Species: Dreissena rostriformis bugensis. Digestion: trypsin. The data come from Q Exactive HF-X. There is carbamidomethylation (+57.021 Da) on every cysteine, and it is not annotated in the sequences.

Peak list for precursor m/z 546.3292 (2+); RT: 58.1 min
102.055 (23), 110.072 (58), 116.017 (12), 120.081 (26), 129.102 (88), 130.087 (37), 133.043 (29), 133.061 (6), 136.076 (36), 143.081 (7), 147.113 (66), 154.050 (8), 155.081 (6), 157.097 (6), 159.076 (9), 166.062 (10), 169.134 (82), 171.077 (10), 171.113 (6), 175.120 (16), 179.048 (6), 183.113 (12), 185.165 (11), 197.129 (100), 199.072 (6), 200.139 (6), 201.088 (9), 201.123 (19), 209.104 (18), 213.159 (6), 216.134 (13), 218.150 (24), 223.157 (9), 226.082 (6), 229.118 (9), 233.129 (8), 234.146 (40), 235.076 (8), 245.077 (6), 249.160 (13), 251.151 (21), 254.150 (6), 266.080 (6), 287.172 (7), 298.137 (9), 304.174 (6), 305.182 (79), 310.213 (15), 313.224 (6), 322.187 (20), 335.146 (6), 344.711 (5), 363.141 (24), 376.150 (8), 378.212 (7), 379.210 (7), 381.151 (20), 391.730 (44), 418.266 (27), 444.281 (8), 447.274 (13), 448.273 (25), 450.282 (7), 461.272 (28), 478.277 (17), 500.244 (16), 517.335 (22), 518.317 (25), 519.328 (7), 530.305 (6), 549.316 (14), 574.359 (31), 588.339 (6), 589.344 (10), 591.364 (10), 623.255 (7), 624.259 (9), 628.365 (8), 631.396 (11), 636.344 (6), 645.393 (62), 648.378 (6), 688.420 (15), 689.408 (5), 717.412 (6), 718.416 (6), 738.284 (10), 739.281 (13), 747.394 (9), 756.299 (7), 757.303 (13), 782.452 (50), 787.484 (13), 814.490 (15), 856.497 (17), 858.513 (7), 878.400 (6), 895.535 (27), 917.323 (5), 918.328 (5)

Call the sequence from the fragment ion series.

The neutral mass is 1090.644 Da for the 2+ precursor at m/z 546.3292.

y ions: C-terminus first, starting mass water plus a proton (19.018):
y1 147.113: +128.095 = K
y2 234.146: +87.033 = S
y3 305.182: +71.036 = A
y? 461.272: +156.090 = a gap that fits R, or G + V (order open)
y? 574.359: +113.087 = L/I
y? 645.393: +71.034 = A
y? 782.452: +137.059 = H
y? 895.535: +113.083 = L/I
Spacing between the final y ion and MH+: 196.12 = a gap that fits P + V (order open)

b ions read from the N-terminal end; the starting point is a proton (1.007):
b2 197.129: +196.122 = a gap that fits P + V (order open)
b3 310.213: +113.084 = L/I
b4 447.274: +137.061 = H
b5 518.317: +71.043 = A
b6 631.396: +113.079 = L/I
b7 688.420: +57.024 = G
b8 787.484: +99.064 = V
b9 858.513: +71.029 = A
From the final b ion to the full peptide (MH+, water subtracted): 215.13 = a gap that fits K + S (order open)

What the steps support is <196.122>LHALGVASK; they leave the rest open. L stands for leucine or isoleucine, which have the same mass.

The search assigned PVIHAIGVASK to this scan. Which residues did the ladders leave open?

196.122: PV, 196.121 by calculation
Peptide mass: 1090.650 Da (calculated).

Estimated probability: 0.99
Assignments: b2 at 197.13, y1-H2O at 129.10, a2 at 169.13, y3 at 305.18, y1 at 147.11, y7 at 645.39, H immonium at 110.07, y8 at 782.45, y8++ at 391.73, y2 at 234.15, y1-NH3 at 130.09, y6 at 574.36, y5 at 461.27, y9 at 895.54, y9++ at 448.27, b5 at 518.32, internal IH at 251.15, internal IHA at 322.19, internal HA at 209.10, b3 at 310.21, b7 at 688.42, y2-H2O at 216.13, b8 at 787.48, b4 at 447.27, internal VI-CO at 185.17, b6 at 631.40, internal IH-CO at 223.16, internal AS at 159.08, y7-NH3 at 628.37, b9 at 858.51, internal HAIG at 379.21, y3-H2O at 287.17, internal VI at 213.16, internal IG at 171.11, internal GV at 157.10, b7++ at 344.71